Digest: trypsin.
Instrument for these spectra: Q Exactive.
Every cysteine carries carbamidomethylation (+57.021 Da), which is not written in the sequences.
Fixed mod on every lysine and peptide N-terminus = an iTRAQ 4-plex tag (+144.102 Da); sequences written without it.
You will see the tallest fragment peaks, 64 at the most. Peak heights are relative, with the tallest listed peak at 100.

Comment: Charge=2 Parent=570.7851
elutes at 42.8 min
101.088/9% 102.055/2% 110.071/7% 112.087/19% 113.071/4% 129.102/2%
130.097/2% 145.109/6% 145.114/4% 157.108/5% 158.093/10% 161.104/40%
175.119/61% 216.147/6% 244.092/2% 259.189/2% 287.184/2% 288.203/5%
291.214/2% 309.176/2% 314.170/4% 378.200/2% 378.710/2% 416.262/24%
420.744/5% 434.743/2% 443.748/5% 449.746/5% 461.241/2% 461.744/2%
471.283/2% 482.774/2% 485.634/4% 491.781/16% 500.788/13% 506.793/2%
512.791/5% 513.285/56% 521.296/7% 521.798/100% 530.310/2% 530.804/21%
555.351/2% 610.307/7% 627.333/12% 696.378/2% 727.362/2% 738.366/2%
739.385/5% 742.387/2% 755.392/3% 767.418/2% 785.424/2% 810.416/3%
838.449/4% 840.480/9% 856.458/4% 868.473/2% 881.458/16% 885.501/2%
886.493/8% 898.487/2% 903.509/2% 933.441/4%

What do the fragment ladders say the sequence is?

Charge 2+ and m/z 570.7851 put the neutral mass of the precursor at 1139.556 Da.

The y ladder begins at 19.018 (water plus a proton) and is read from the C-terminus:
y1 175.119: +156.101 = R
y2 288.203: +113.084 = L/I
y3 416.262: +128.059 = Q
The last y ion falls 724.30 short of MH+, which corresponds to an unread stretch

b ladder as read from the N-terminus, with a proton (1.007) as the base:
b1 216.147: +215.140 = A with the terminal +144.10
b2 287.184: +71.037 = A

Joining the ladders at b 287.184 and y 416.262: 438.12 = an unread stretch

Result: AA<gap 438.12>QLR, incomplete where a mass is shown. Any L could be I.

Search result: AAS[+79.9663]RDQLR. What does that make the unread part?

438.12 Da is S[+79.9663]RD, whose residues add up to 438.126.
Calculated mass 1139.557 Da; observed 1139.556 Da.

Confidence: very strong, 98%
Explained peaks: 112.087 -> imm R-17; 145.109 -> intact tag; 157.108 -> y1-18; 158.093 -> y1-17; 175.119 -> y1; 216.147 -> b1; 244.092 -> internal DQ; 259.189 -> a2; 287.184 -> b2; 288.203 -> y2; 314.170 -> b5-98^2; 378.200 -> b6-98^2; 378.710 -> y6-98^2; 416.262 -> y3; 434.743 -> b7-98^2; 521.798 -> parent-98^2; 627.333 -> b5-98; 755.392 -> b6-98; 868.473 -> b7-98